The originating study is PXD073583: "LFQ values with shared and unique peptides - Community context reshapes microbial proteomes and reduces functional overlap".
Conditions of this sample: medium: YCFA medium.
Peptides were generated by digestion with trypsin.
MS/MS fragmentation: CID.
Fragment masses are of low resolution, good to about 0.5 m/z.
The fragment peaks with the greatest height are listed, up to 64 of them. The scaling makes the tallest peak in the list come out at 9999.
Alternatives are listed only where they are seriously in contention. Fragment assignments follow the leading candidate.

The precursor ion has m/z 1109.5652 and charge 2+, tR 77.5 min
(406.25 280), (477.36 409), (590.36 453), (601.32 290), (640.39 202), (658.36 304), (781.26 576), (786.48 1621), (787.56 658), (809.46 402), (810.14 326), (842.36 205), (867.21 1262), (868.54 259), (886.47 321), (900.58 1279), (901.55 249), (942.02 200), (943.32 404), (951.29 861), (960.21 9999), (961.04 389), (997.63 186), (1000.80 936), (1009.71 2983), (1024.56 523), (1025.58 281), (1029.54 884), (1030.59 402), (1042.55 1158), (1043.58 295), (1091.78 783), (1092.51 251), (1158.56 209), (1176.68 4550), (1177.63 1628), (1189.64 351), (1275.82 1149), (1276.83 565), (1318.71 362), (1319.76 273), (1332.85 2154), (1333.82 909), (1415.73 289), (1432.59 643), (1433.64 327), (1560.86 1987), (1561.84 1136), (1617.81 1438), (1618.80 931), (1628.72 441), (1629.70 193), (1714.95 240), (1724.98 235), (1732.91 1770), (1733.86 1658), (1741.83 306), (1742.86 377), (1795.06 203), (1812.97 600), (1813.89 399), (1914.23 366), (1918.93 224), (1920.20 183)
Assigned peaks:
  960.21 y18^2
  1176.68 y11
  1009.71 y19^2
  1332.85 y13
  1560.86 y15
  1732.91 y17
  1733.86 y17 isotope
  1177.63 y11 isotope
  786.48 y8
  1617.81 y16
  900.58 y9
  867.21 y17^2
  1042.55 b10
  1275.82 y12
  1561.84 y15 isotope
  1000.80 y19-H2O^2
  1618.80 y16 isotope
  1333.82 y13 isotope
  1029.54 y10
  951.29 y18-H2O^2
  787.56 y8 isotope
  1432.59 b13
  1812.97 b17
  1276.83 y12 isotope
  1024.56 b10-H2O
  590.36 y6
  1628.72 b15
  477.36 y5
  809.46 y16^2
  1030.59 y10 isotope
  1813.89 b17 isotope
  1742.86 b16 isotope
  1318.71 b12
  1189.64 b11
  1433.64 b13 isotope
  886.47 b8
  1741.83 b16
  658.36 b6
  1043.58 b10 isotope
  601.32 b5
  1415.73 b13-NH3
  406.25 y4
  1319.76 b12 isotope
  868.54 b8-H2O
  901.55 y9 isotope
  1714.95 y17-H2O
  1724.98 b16-NH3
  1918.93 y18
  1158.56 y11-H2O
  1795.06 b17-H2O
  640.39 b6-H2O
  1629.70 b15 isotope
Putative IDs:
* TVVWN[Deamidated]GPMGVFENPVLATGTK 99%
Molecular formula: C101H156N24O30S
Monoisotopic mass: 2217.1140 Da
Bond coverage: 14 of 20
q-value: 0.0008
Order not shown by the fragments: T1-V2, P7-M8, P14-V15, T18-K21